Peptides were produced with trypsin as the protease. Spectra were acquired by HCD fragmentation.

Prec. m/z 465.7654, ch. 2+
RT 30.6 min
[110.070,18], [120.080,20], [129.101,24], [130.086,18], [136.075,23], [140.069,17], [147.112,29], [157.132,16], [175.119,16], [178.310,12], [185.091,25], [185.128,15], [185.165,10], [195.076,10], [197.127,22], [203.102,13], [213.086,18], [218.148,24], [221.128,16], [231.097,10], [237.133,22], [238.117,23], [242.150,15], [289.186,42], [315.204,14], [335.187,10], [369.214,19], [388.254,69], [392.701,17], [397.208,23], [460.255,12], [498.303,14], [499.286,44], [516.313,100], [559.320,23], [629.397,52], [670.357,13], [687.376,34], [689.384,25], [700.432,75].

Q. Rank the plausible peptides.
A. ETALQVAAK [almost certain]

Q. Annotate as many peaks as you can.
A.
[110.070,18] n/a, [120.080,20] n/a, [129.101,24] y1-H2O, [130.086,18] y1-NH3, [136.075,23] n/a, [140.069,17] n/a, [147.112,29] y1, [157.132,16] internal AL-CO, [175.119,16] n/a, [178.310,12] n/a, [185.091,25] n/a, [185.128,15] internal AL, [185.165,10] n/a, [195.076,10] n/a, [197.127,22] n/a, [203.102,13] a2, [213.086,18] b2-H2O, [218.148,24] y2, [221.128,16] n/a, [231.097,10] b2, [237.133,22] n/a, [238.117,23] n/a, [242.150,15] internal LQ, [289.186,42] y3, [315.204,14] y6(2+), [335.187,10] n/a, [369.214,19] n/a, [388.254,69] y4, [392.701,17] n/a, [397.208,23] b4-H2O, [460.255,12] n/a, [498.303,14] n/a, [499.286,44] y5-NH3, [516.313,100] y5, [559.320,23] n/a, [629.397,52] y6, [670.357,13] n/a, [687.376,34] n/a, [689.384,25] n/a, [700.432,75] y7.

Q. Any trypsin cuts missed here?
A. No missed cleavages.

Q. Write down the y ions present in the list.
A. y1, y2, y3, y4, y5, y6 and y7.